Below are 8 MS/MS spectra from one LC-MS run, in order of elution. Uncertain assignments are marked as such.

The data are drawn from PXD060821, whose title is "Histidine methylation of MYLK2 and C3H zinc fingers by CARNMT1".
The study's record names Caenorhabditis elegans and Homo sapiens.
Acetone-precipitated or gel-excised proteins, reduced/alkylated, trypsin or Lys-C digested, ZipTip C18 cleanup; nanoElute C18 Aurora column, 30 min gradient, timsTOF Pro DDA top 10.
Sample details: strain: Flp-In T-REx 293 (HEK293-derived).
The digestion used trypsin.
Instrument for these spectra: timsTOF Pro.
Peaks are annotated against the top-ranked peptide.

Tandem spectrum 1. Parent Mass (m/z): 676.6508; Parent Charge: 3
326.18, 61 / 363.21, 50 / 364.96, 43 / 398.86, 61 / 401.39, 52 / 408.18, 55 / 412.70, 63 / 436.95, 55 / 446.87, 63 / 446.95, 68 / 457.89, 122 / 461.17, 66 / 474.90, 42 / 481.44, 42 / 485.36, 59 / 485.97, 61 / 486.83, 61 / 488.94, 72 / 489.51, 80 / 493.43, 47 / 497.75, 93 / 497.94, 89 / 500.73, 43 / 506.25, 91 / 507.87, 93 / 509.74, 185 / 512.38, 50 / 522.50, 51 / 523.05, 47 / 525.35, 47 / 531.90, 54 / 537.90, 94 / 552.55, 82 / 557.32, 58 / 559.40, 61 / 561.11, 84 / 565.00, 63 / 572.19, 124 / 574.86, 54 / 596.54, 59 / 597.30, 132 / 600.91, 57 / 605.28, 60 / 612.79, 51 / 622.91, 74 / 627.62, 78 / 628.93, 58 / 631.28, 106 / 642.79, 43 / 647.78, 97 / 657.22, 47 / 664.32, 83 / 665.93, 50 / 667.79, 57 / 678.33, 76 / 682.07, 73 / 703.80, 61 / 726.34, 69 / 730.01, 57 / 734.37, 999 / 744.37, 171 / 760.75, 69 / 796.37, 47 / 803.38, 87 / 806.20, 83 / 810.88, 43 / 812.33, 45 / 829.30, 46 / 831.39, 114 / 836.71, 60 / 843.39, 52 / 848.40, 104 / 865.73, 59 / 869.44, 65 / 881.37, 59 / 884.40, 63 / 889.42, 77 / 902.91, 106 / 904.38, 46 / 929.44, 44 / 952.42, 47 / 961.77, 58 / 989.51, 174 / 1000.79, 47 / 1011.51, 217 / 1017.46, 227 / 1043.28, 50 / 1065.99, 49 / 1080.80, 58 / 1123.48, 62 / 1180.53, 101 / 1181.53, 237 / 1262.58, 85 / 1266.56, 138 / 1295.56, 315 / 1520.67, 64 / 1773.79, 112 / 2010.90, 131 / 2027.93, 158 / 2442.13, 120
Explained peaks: 734.37 y6, 848.40 y7 +N, 642.79 y11 2+, 631.28 b5, 744.37 b6 +L, 831.39 b7 +S, 1017.46 b9 +GE, 1180.53 b10 +Y, 647.78 b11 2+ +N, 1520.67 b13 +PE, 1123.48 y9-NH3, 1266.56 y11-H2O, 500.73 b9-NH3 2+, 2027.93 parent
Possible identities:
- PRFDDLSGEYNPEVFDK: 90%
Formula: C91H130N22O31; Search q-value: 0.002; Organism: Homo sapiens

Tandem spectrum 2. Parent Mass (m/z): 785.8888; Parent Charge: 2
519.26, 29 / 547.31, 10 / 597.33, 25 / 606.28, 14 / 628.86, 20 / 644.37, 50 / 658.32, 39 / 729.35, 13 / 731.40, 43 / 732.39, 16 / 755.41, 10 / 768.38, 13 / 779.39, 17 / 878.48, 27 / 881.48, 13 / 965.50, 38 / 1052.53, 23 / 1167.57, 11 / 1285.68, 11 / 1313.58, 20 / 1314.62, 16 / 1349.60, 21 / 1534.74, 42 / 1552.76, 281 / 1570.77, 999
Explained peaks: 644.37 y6, 731.40 y7 +S, 878.48 y8 +F, 965.50 y9 +S, 1052.53 y10 +S, 1167.57 y11 +D, 1314.62 y12 +F, 606.28 b5, 1570.77 parent
Possible identities:
- [Acetyl]-LTFDSSFSPNTGKK: 35%
- other: 65%

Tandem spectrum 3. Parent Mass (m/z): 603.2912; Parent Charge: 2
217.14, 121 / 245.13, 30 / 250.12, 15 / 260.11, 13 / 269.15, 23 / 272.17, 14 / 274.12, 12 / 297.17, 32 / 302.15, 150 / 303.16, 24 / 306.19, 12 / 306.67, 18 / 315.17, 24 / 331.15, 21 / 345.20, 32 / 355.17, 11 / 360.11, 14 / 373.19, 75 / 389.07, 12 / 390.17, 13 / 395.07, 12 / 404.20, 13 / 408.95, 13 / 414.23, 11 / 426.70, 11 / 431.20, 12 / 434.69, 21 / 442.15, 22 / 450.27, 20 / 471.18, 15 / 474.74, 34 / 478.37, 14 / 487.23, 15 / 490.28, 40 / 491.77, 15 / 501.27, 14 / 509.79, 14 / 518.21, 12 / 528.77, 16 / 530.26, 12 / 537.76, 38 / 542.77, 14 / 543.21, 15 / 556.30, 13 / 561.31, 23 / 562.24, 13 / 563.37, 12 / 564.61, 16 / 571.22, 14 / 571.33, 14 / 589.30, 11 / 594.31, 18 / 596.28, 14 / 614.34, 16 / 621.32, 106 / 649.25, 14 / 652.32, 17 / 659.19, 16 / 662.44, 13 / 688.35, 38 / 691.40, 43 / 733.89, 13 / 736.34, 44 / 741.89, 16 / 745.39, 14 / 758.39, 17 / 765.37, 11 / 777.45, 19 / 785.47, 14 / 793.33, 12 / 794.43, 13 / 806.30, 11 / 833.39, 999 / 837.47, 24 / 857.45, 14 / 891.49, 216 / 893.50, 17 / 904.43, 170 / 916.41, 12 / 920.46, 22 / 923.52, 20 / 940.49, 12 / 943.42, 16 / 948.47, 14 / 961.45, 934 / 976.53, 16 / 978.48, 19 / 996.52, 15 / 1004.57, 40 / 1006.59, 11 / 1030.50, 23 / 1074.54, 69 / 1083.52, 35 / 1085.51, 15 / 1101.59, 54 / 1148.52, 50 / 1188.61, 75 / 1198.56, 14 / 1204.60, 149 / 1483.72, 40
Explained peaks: nothing assigned
Possible identities: unidentified

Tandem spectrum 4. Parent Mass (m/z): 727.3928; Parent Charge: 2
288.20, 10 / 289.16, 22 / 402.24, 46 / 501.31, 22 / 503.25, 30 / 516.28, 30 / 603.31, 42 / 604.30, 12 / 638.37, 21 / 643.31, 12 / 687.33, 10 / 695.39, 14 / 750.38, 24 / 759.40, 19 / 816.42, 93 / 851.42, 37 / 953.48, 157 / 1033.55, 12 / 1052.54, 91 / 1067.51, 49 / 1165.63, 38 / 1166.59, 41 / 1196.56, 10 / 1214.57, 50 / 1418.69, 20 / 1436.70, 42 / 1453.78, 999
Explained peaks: 288.20 y2 +LR, 759.40 y6, 816.42 y7 +G, 953.48 y8 +H, 1052.54 y9 +V, 1165.63 y10 +I, 289.16 b2 +[Delta:H(2)C(2)]-VY, 402.24 b3 +I, 501.31 b4 +V, 638.37 b5 +H, 695.39 b6 +G, 1166.59 b10, 643.31 y5-NH3, 1033.55 b9-H2O, 1453.78 parent
Possible identities:
- [Delta:H(2)C(2)]-VYIVHGVQEDLR: 85%
- other: 15%
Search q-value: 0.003; Organism: Homo sapiens

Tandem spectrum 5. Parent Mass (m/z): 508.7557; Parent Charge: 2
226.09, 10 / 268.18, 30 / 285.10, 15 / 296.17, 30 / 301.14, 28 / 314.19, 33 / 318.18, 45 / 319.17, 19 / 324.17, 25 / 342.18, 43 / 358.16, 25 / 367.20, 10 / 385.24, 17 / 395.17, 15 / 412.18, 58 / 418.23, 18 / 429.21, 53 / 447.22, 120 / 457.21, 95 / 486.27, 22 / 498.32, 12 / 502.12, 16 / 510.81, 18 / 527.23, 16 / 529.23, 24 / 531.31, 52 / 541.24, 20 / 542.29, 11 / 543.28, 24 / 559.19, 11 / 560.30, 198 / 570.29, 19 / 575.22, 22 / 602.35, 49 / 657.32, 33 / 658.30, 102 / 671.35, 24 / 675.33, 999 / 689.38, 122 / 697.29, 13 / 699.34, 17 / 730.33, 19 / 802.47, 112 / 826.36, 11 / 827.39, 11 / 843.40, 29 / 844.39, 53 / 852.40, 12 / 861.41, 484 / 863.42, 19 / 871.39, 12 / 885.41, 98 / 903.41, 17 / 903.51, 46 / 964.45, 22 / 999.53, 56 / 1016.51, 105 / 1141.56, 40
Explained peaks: 318.18 y3 +NGK, 447.22 y4 +E, 560.30 y5 +L, 675.33 y6 +D, 861.41 y7 +W, 342.18 b2 +[Acetyl]-LW, 457.21 b3 +D, 570.29 b4 +L, 699.34 b5 +E, 301.14 y3-NH3, 542.29 y5-H2O, 543.28 y5-NH3, 657.32 y6-H2O, 658.30 y6-NH3, 843.40 y7-H2O, 844.39 y7-NH3, 324.17 b2-H2O, 852.40 b7-H2O, 314.19 a2, 429.21 a3, 1016.51 parent, 358.16 internal DLE
Possible identities:
- [Acetyl]-LWDLENGK: 85%
- other: 15%
Formula: C46H69N11O15; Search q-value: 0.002; Organism: Homo sapiens

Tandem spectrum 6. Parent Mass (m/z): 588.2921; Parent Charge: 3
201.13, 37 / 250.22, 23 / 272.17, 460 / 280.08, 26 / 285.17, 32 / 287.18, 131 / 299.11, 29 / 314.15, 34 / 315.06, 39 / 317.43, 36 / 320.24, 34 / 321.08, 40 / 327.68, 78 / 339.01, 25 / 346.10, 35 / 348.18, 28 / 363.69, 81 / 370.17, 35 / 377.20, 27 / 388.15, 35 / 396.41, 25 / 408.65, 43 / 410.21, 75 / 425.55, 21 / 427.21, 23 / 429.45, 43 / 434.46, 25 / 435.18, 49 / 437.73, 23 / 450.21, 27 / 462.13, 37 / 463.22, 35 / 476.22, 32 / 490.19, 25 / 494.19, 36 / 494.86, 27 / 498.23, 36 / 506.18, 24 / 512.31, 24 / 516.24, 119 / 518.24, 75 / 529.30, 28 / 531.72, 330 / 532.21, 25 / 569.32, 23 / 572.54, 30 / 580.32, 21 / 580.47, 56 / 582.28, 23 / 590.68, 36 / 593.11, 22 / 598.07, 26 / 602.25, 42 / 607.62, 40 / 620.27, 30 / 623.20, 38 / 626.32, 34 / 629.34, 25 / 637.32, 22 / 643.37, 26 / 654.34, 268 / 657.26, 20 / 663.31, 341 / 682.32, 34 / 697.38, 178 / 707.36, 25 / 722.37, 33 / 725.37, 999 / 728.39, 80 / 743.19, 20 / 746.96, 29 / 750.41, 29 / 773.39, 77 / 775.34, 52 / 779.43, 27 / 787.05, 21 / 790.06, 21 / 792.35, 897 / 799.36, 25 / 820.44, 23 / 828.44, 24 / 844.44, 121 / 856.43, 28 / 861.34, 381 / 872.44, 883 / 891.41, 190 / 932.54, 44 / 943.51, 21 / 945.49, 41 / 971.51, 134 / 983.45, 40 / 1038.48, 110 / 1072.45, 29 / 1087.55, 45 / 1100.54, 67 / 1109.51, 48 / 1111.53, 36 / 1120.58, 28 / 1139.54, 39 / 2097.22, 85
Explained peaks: 272.17 y2 +PR, 516.24 y4 +ED, 663.31 y5 +F, 792.35 y6 +E, 891.41 y7 +V, 1038.48 y8 +F, 1109.51 y9 +A, 410.21 b4, 654.34 b6 +PF, 725.37 b7 +A, 872.44 b8 +F, 971.51 b9 +V, 1100.54 b10 +E, 370.17 y3-NH3, 498.23 y4-H2O, 707.36 b7-H2O, 285.17 a3, 697.38 a7, 844.44 a8, 943.51 a9, 582.28 parent-H2O 3+
Possible identities:
- [Acetyl]-RGGPPFAFVEFEDPR: 85%
- other: 15%
Formula: C82H115N21O23; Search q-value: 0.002; Organism: Homo sapiens

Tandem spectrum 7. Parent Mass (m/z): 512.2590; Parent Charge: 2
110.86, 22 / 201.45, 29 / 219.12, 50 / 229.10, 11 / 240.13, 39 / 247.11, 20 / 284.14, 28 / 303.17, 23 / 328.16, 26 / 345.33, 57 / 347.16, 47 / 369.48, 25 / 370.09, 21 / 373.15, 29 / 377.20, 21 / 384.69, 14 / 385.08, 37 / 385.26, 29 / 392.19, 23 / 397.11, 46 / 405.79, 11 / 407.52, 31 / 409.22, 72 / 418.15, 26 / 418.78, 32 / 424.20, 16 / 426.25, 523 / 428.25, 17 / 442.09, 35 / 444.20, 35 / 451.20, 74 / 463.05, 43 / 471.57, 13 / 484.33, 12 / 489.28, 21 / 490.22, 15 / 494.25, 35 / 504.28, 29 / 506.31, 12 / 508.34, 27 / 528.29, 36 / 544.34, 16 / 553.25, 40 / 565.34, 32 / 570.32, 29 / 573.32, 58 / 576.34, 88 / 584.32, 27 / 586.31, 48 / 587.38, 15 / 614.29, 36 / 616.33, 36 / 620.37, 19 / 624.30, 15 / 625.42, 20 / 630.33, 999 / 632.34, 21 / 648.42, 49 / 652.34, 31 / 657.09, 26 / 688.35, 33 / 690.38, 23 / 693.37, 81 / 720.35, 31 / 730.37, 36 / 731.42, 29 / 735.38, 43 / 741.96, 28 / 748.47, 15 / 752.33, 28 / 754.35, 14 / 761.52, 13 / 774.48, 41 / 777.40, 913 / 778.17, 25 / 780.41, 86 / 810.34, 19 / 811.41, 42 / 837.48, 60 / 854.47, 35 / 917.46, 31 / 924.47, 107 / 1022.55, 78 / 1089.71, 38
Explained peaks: 426.25 y4, 573.32 y5 +F, 630.33 y6 +G, 777.40 y7 +F, 924.47 y8 +F, 247.11 b2 +[Acetyl]-GF, 451.20 b4 +FG, 752.33 b7 +FPG, 409.22 y4-NH3, 229.10 b2-H2O, 219.12 a2
Possible identities:
- [Acetyl]-GFFGFPGPR: 85%
- other: 15%
Formula: C51H66N12O11; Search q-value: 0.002; Organism: Homo sapiens

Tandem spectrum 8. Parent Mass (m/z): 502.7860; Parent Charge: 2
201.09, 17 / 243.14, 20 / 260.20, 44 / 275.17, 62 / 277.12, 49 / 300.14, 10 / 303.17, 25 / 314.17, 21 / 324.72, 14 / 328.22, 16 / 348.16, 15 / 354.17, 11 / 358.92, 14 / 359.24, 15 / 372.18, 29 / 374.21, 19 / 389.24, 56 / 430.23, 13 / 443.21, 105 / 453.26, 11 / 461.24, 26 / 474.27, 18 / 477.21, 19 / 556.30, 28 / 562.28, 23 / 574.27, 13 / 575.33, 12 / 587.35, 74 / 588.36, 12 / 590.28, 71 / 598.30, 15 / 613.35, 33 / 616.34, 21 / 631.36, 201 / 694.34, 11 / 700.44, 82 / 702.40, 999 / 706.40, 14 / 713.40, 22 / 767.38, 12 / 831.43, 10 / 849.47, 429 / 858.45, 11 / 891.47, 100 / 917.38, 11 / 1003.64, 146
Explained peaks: 260.20 y2 +IK, 389.24 y3 +E, 631.36 y5 +EL, 702.40 y6 +A, 849.47 y7 +F, 303.17 b2 +[Acetyl]-LF, 374.21 b3 +A, 616.34 b5 +EL, 858.45 b7 +EI, 613.35 y5-H2O, 275.17 a2, 201.09 internal AE, 243.14 internal EL, 348.16 internal FAE, 354.17 internal ELE-H2O, 372.18 internal ELE, 443.21 internal AELE, 461.24 internal FAEL
Possible identities:
- [Acetyl]-LFAELEIK: 85%
- other: 15%
Formula: C48H77N9O14; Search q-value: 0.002; Organism: Homo sapiens